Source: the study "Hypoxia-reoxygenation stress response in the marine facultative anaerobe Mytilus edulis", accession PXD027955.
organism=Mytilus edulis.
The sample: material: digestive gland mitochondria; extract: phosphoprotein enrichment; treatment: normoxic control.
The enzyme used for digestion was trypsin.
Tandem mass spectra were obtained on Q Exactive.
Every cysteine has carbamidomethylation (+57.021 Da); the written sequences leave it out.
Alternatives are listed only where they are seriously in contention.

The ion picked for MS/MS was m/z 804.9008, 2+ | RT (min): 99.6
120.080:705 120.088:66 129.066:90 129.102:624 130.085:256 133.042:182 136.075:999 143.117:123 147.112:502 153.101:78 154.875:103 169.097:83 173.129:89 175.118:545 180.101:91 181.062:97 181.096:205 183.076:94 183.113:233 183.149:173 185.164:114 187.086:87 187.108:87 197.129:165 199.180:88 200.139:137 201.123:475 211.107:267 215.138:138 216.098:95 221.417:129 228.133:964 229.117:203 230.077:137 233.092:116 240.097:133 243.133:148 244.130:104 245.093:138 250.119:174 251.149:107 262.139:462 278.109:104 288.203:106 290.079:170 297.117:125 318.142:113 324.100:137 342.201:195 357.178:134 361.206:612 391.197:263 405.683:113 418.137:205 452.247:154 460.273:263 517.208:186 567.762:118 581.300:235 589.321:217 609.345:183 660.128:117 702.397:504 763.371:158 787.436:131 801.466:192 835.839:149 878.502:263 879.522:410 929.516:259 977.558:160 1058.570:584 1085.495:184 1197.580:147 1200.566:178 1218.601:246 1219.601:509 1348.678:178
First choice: LNYCEQVIEVVDK
Estimated confidence: near certain
Modified residues: only the fixed ones; Calculated mass: 1607.7865 Da; Precursor mass error: +0.3 ppm; Explained intensity: 47%; Protein match: RMND1 (MEDL_59039, A0A8S3UWY1); Location: 360-372; Taxon: Mytilus edulis; Neutral mass: 1607.787 Da; Order not shown by the fragments: L1-N2
Marked peaks: 129.102 [y1-H2O], 130.085 [y1-NH3], 133.042 [imm C(cam)], 136.075 [imm Y], 147.112 [y1], 200.139 [a2], 211.107 [b2-NH3], 228.133 [b2], 244.130 [y2-H2O], 262.139 [y2], 342.201 [int. VIE], 357.178 [int. EQV], 361.206 [y3], 391.197 [b3], 418.137 [int. CEQ], 460.273 [y4], 517.208 [int. CEQV], 589.321 [y5], 702.397 [y6], 801.466 [y7], 929.516 [y8], 1058.570 [y9], 1218.601 [y10]